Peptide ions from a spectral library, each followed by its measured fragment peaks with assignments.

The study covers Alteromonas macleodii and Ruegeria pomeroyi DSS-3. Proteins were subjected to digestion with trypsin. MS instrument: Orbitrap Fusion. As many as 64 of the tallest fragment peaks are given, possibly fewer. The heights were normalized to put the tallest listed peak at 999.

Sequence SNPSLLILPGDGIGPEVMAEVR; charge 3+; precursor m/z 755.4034
155.081 142 int PG
167.081 65 int PS-H2O
175.119 152 y1
183.149 50
185.092 64 int PS
199.107 57 int PE-CO
199.180 50 int LL-CO
202.082 137 b2
227.102 126 int PE
227.175 88 int LL
244.165 62
270.108 241 int PGD
274.187 295 y2
280.165 145 int PSL-H2O
284.123 138 int GPE
298.176 131 int PSL
326.171 83 int PEV
327.130 368 int PGDG
355.197 51
368.156 128 b4-H2O
383.192 77 int LPGD
383.266 63
394.209 113
403.231 57 y3
411.260 217 int PSLL
412.218 293 int NPSL
440.214 180 int PGDGI
463.229 90
464.214 68
465.739 154 y8++
469.242 46
474.267 191 y4
479.223 59
481.240 183 b5-H2O
482.236 72
494.250 49 y9++
497.234 48 int PGDGIG
499.249 74 b5
524.345 140 int PSLLI
525.294 88
553.296 50
577.297 87
594.323 168 b6-H2O
595.315 119
605.307 387 y5
612.334 193 b6
637.427 83 int PSLLIL
690.382 54
704.375 281 y6
704.847 69 y14-H2O++
707.407 89 b7-H2O
708.399 99 b7-NH3
713.853 333 y14++
725.419 157 b7
770.395 126 y15++
821.484 50 b8-NH3
833.418 145 y7
838.505 67 b8
930.471 506 y8
987.491 999 y9
1100.573 55 y10
1157.600 122 y11
1329.646 91 y13
1426.697 144 y14
Estimated probability: 0.99

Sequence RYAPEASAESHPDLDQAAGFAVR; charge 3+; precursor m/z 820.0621
152.057 148
157.107 46 y1-H2O
175.119 305 y1
192.076 46
197.102 93 int SH-CO
199.106 118 int PE-CO
207.113 131
213.087 157 int PD
216.087 47
225.097 96 int SH
227.102 213 int PE
234.123 129
244.164 105
260.195 79
274.120 106
298.140 146 int APE
441.197 144 int PDLD
503.279 75
549.314 136 y5
586.277 198
591.264 108 b11-H2O++
600.278 147 b11++
617.299 88 b5
620.354 144 y6
630.325 244 y12++
690.338 87 y13-NH3++
691.380 107 y7
698.836 83
706.317 192 b13++
706.809 94
708.372 148
742.029 334
757.367 93 b7-H2O
775.371 71 b7
802.414 87 y8-NH3
814.393 223 precursor-NH3+++
846.405 121 b8
884.918 147
920.445 153
927.535 99
934.474 216 y9
935.465 123
947.445 100
963.981 145
964.960 122
974.536 69
975.427 254 b19-NH3++
976.451 169
999.491 220
1028.489 95
1034.481 141 y20++
1035.497 52
1038.629 158
1044.466 204 b10-H2O
1047.557 225 y10
1062.484 461 b10
1112.528 108
1113.032 172
1158.561 111
1162.575 108 y11
1171.529 125
1199.542 365 b11
1259.637 999 y12
1419.674 230
Estimated probability: 0.99

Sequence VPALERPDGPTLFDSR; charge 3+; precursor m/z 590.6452
157.133 47 int AL-CO
158.092 44 y1-NH3
169.097 183 int PA
169.133 90 a2
173.128 37
175.119 126 y1
177.102 22
185.128 30 int AL
185.165 26
197.128 82 b2
201.123 29
203.121 25
205.097 206
215.139 33 int TL
244.166 26
245.124 49 y2-NH3
259.144 56
262.151 999 y2
268.165 30 b3
276.170 28
282.181 27 int PAL
304.165 267
359.206 31
374.174 98
377.177 52 y3
390.205 37
399.234 23 int LER
439.693 27
470.274 23 int ALER
486.196 26
498.230 22 int ERPD
508.763 33
517.768 41
524.246 70 y4
551.618 23
557.621 146 y15+++
567.328 24 int PALER
579.249 28
611.312 59
630.817 40 y11++
637.330 39 y5
650.289 57
682.349 114
695.340 70 y12++
705.348 33
738.376 43 y6
747.341 677
751.882 263 y13++
778.398 33 y14-H2O++
779.403 90
787.401 486 y14++
810.435 36
835.927 161 y15++
836.429 201 y15++ isotope
878.378 151
892.450 171 y8
977.451 26
998.512 29
1034.478 69
1104.533 63 y10
1128.535 28
1241.616 61
1312.652 107
1409.704 40
Estimated probability: 0.99